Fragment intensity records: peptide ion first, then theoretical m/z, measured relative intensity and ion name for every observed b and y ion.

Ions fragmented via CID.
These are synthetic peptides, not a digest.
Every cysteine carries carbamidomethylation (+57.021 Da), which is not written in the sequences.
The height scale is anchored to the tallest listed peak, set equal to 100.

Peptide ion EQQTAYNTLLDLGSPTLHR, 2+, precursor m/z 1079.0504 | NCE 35
- 312.178(3) "y2"
- 386.167(1) "b3"
- 425.262(5) "y3"
- 487.215(1) "b4"
- 498.267(1) "y9 2+"
- 526.310(2) "y4"
- 558.252(4) "b5"
- 611.351(1) "y11 2+"
- 623.362(44) "y5"
- 710.394(26) "y6"
- 718.896(1) "y13 2+"
- 721.315(6) "b6"
- 767.416(63) "y7"
- 800.428(5) "y14 2+"
- 835.358(2) "b7"
- 880.500(100) "y8"
- 886.471(9) "y16 2+"
- 936.406(3) "b8"
- 950.500(12) "y17 2+"
- 995.527(59) "y9"
- 1014.529(18) "y18 2+"
- 1049.490(8) "b9"
- 1108.611(43) "y10"
- 1162.574(5) "b10"
- 1221.695(23) "y11"
- 1277.601(11) "b11"
- 1322.743(22) "y12"
- 1390.685(5) "b12"
- 1436.786(32) "y13"
- 1447.706(2) "b13"
- 1534.738(4) "b14"
- 1599.849(24) "y14"
- 1631.791(1) "b15"
- 1670.886(8) "y15"
- 1732.839(1) "b16"
- 1771.934(5) "y16"
- 1845.923(1) "b17"
- 1899.992(1) "y17"
- 1982.982(5) "b18"

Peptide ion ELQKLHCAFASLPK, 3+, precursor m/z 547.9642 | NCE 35
- 179.128(1) "y3 2+"
- 243.134(9) "b2"
- 244.166(16) "y2"
- 250.147(1) "b4 2+"
- 258.163(1) "y5 2+"
- 306.689(1) "b5 2+"
- 357.250(3) "y3"
- 367.216(3) "y7 2+"
- 371.193(2) "b3"
- 375.219(4) "b6 2+"
- 444.282(8) "y4"
- 447.231(38) "y8 2+"
- 455.234(9) "b7 2+"
- 490.753(9) "b8 2+"
- 499.287(7) "b4"
- 515.319(29) "y5"
- 515.761(29) "y9 2+"
- 564.287(2) "b9 2+"
- 572.303(23) "y10 2+"
- 599.805(6) "b10 2+"
- 612.372(4) "b5"
- 636.350(32) "y11 2+"
- 643.322(3) "b11 2+"
- 662.387(31) "y6"
- 699.864(22) "b12 2+"
- 700.379(100) "y12 2+"
- 733.424(22) "y7"
- 748.390(6) "b13 2+"
- 749.430(12) "b6"
- 756.921(18) "y13 2+"
- 893.455(17) "y8"
- 909.461(1) "b7"
- 980.498(1) "b8"
- 1030.514(1) "y9"
- 1127.567(1) "b9"
- 1198.604(1) "b10"

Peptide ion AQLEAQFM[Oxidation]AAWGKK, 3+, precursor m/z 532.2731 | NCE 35
- 200.103(8) "b2"
- 275.208(1) "y2"
- 295.176(1) "y5 2+"
- 313.187(4) "b3"
- 332.229(1) "y3"
- 404.213(2) "y7 2+"
- 442.230(3) "b4"
- 477.747(3) "y8 2+"
- 513.267(8) "b5"
- 518.309(13) "y4"
- 541.776(1) "y9 2+"
- 577.295(8) "y10 2+"
- 589.346(2) "y5"
- 641.816(19) "y11 2+"
- 660.383(38) "y6"
- 698.358(100) "y12 2+"
- 762.387(2) "y13 2+"
- 788.394(1) "b7"
- 807.418(1) "y7"
- 935.429(1) "b8"
- 954.487(1) "y8"

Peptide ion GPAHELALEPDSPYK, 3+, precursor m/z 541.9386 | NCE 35
- 204.118(1) "y3 2+"
- 226.119(1) "b3"
- 303.156(1) "b6 2+"
- 310.176(1) "y2"
- 338.674(4) "b7 2+"
- 353.674(57) "y6 2+"
- 363.178(3) "b4"
- 395.216(17) "b8 2+"
- 407.229(3) "y3"
- 418.195(5) "y7 2+"
- 459.738(95) "b9 2+"
- 474.737(12) "y8 2+"
- 492.220(1) "b5"
- 494.261(4) "y4"
- 508.264(2) "b10 2+"
- 510.256(1) "y9 2+"
- 565.777(1) "b11 2+"
- 566.798(1) "y10 2+"
- 605.304(3) "b6"
- 609.288(4) "y5"
- 609.293(4) "b12 2+"
- 631.319(1) "y11 2+"
- 676.341(11) "b7"
- 706.341(100) "y6"
- 735.367(1) "y13 2+"
- 739.352(4) "b14 2+"
- 789.425(10) "b8"
- 835.383(12) "y7"
- 918.468(24) "b9"
- 948.467(2) "y8"
- 1019.504(1) "y9"
- 1130.548(1) "b11"
- 1132.589(1) "y10"

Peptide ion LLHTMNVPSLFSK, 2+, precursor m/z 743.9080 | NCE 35
- 227.175(1) "b2"
- 234.145(2) "y2"
- 364.234(10) "b3"
- 381.213(5) "y3"
- 389.229(1) "y7 2+"
- 405.221(1) "b7 2+"
- 446.250(1) "y8 2+"
- 453.747(1) "b8 2+"
- 465.282(6) "b4"
- 494.297(1) "y4"
- 497.263(1) "b9 2+"
- 553.805(1) "b10 2+"
- 562.294(1) "y10 2+"
- 581.329(2) "y5"
- 596.323(8) "b5"
- 627.339(1) "b11 2+"
- 630.824(100) "y11 2+"
- 670.855(1) "b12 2+"
- 678.382(42) "y6"
- 687.366(6) "y12 2+"
- 710.365(5) "b6"
- 777.451(7) "y7"
- 809.434(24) "b7"
- 891.493(21) "y8"
- 906.487(1) "b8"
- 993.519(1) "b9"
- 1022.534(24) "y9"
- 1106.603(5) "b10"
- 1123.582(34) "y10"
- 1253.671(7) "b11"
- 1260.641(3) "y11"
- 1340.703(2) "b12"

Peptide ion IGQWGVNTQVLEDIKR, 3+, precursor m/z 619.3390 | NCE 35
- 175.119(1) "y1"
- 208.653(1) "y3 2+"
- 266.166(1) "y4 2+"
- 299.171(10) "b3"
- 303.214(1) "y2"
- 387.229(2) "y6 2+"
- 416.298(1) "y3"
- 436.764(1) "y7 2+"
- 485.251(9) "b4"
- 500.793(2) "y8 2+"
- 531.325(2) "y4"
- 542.272(4) "b5"
- 551.317(7) "y9 2+"
- 608.338(15) "y10 2+"
- 641.341(2) "b6"
- 657.872(12) "y11 2+"
- 660.367(2) "y5"
- 686.383(75) "y12 2+"
- 755.383(1) "b7"
- 773.452(2) "y6"
- 779.423(100) "y13 2+"
- 841.449(1) "b15 2+"
- 843.452(12) "y14 2+"
- 856.431(1) "b8"
- 872.520(38) "y7"
- 984.490(1) "b9"
- 1000.579(1) "y8"
- 1083.558(1) "b10"
- 1101.626(1) "y9"
- 1196.642(1) "b11"
- 1215.669(1) "y10"
- 1440.712(1) "b13"

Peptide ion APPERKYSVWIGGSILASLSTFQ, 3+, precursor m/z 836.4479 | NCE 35
- 266.150(1) "b3"
- 294.145(4) "y2"
- 340.198(1) "b6 2+"
- 395.193(3) "y3"
- 421.730(1) "b7 2+"
- 465.246(2) "b8 2+"
- 482.225(3) "y4"
- 514.780(3) "b9 2+"
- 551.294(1) "b5"
- 595.309(3) "y5"
- 607.819(4) "b10 2+"
- 664.362(17) "b11 2+"
- 679.389(3) "b6"
- 682.341(5) "y6"
- 692.872(4) "b12 2+"
- 721.383(8) "b13 2+"
- 753.378(9) "y7"
- 821.441(100) "b15 2+"
- 842.452(3) "b7"
- 866.462(3) "y8"
- 877.983(12) "b16 2+"
- 913.502(26) "b17 2+"
- 929.484(3) "b8"
- 957.018(10) "b18 2+"
- 979.546(2) "y9"
- 1013.560(30) "b19 2+"
- 1028.552(5) "b9"
- 1057.076(24) "y19 2+"
- 1066.578(4) "y10"
- 1107.599(51) "b21 2+"
- 1121.597(1) "y20 2+"
- 1123.599(9) "y11"
- 1170.123(3) "y21 2+"
- 1180.621(17) "y12"
- 1181.134(26) "b22 2+"
- 1214.632(1) "b10"
- 1218.650(1) "y22 2+"
- 1293.705(2) "y13"
- 1327.716(1) "b11"
- 1384.737(1) "b12"
- 1441.759(1) "b13"
- 1479.784(1) "y14"
- 1578.853(1) "y15"

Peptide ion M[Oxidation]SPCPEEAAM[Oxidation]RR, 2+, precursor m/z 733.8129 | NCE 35
- 332.127(3) "b3"
- 488.237(5) "y8 2+"
- 492.158(25) "b4"
- 589.211(4) "b5"
- 616.779(100) "y10 2+"
- 620.330(87) "y5"
- 646.757(12) "b11 2+"
- 660.295(71) "y11 2+"
- 718.253(79) "b6"
- 749.372(32) "y6"
- 847.296(29) "b7"
- 918.333(5) "b8"
- 975.468(14) "y8"
- 989.370(5) "b9"
- 1136.406(5) "b10"
- 1232.551(13) "y10"
- 1292.507(38) "b11"
- 1319.583(14) "y11"

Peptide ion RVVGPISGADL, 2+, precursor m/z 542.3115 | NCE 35
- 247.129(28) "y2"
- 255.163(1) "b5 2+"
- 256.177(7) "b2"
- 311.705(1) "b6 2+"
- 318.166(3) "y3"
- 355.221(27) "b7 2+"
- 355.245(27) "b3"
- 375.187(15) "y4"
- 383.732(3) "b8 2+"
- 412.267(6) "b4"
- 419.251(14) "b9 2+"
- 462.219(53) "y5"
- 476.764(100) "b10 2+"
- 509.319(1) "b5"
- 575.304(1) "y6"
- 622.404(79) "b6"
- 672.356(4) "y7"
- 709.436(24) "b7"
- 729.378(20) "y8"
- 766.457(8) "b8"
- 828.446(8) "y9"
- 837.494(50) "b9"
- 952.521(18) "b10"

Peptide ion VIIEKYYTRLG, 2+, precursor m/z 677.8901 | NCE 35
- 213.160(10) "b2"
- 292.194(1) "b5 2+"
- 305.171(1) "y5 2+"
- 326.244(6) "b3"
- 345.224(4) "y3"
- 386.703(1) "y6 2+"
- 446.272(13) "y4"
- 450.751(15) "y7 2+"
- 455.258(13) "b7 2+"
- 455.286(13) "b4"
- 515.272(9) "y8 2+"
- 571.814(72) "y9 2+"
- 583.832(21) "b9 2+"
- 609.336(40) "y5"
- 628.356(19) "y10 2+"
- 640.374(15) "b10 2+"
- 746.445(14) "b6"
- 772.399(100) "y6"
- 900.494(43) "y7"
- 909.508(6) "b7"
- 1010.556(3) "b8"
- 1029.536(32) "y8"
- 1142.620(23) "y9"
- 1166.657(1) "b9"
- 1255.704(1) "y10"

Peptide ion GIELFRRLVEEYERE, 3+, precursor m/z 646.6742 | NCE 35
- 217.106(1) "y3 2+"
- 298.637(1) "y4 2+"
- 300.155(8) "b3"
- 304.162(25) "y2"
- 363.159(1) "y5 2+"
- 413.239(3) "b4"
- 433.204(7) "y3"
- 436.759(28) "b7 2+"
- 477.214(2) "y7 2+"
- 493.301(12) "b8 2+"
- 533.756(10) "y8 2+"
- 542.835(18) "b9 2+"
- 560.308(17) "b5"
- 596.267(56) "y4"
- 607.356(43) "b10 2+"
- 611.807(28) "y9 2+"
- 671.878(91) "b11 2+"
- 716.409(10) "b6"
- 725.310(58) "y5"
- 753.409(51) "b12 2+"
- 763.392(6) "y11 2+"
- 817.930(100) "b13 2+"
- 819.934(11) "y12 2+"
- 854.353(83) "y6"
- 872.510(3) "b7"
- 884.455(7) "y13 2+"
- 895.981(7) "b14 2+"
- 953.421(21) "y7"
- 985.594(1) "b8"
- 1066.505(33) "y8"
- 1084.663(1) "b9"
- 1213.705(1) "b10"
- 1222.606(1) "y9"
- 1342.748(1) "b11"
- 1505.811(1) "b12"
- 1634.854(1) "b13"

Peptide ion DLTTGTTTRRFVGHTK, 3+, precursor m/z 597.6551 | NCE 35
- 193.113(1) "y3 2+"
- 229.118(5) "b2"
- 248.160(4) "y2"
- 271.158(1) "y5 2+"
- 330.166(2) "b3"
- 344.692(1) "y6 2+"
- 385.219(1) "y3"
- 422.743(1) "y7 2+"
- 431.214(1) "b4"
- 442.241(1) "y4"
- 474.243(1) "b9 2+"
- 488.235(2) "b5"
- 541.309(6) "y5"
- 551.317(3) "y9 2+"
- 552.294(6) "b10 2+"
- 589.283(6) "b6"
- 601.841(1) "y10 2+"
- 652.365(3) "y11 2+"
- 675.362(2) "b12 2+"
- 680.876(13) "y12 2+"
- 688.378(2) "y6"
- 690.330(2) "b7"
- 703.873(4) "b13 2+"
- 731.400(37) "y13 2+"
- 772.402(69) "b14 2+"
- 781.924(100) "y14 2+"
- 822.926(28) "b15 2+"
- 838.466(1) "y15 2+"
- 947.479(1) "b9"
- 1000.580(1) "y8"
- 1101.628(1) "y9"
- 1103.580(1) "b10"
- 1406.739(1) "b13"

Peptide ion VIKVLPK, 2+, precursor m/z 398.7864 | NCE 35
- 147.113(9) "y1"
- 213.160(18) "b2"
- 244.166(16) "y2"
- 277.207(1) "b5 2+"
- 292.710(16) "y5 2+"
- 325.734(1) "b6 2+"
- 341.255(6) "b3"
- 349.252(13) "y6 2+"
- 357.250(7) "y3"
- 440.323(5) "b4"
- 456.318(20) "y4"
- 553.407(12) "b5"
- 584.413(100) "y5"
- 650.460(4) "b6"
- 697.497(8) "y6"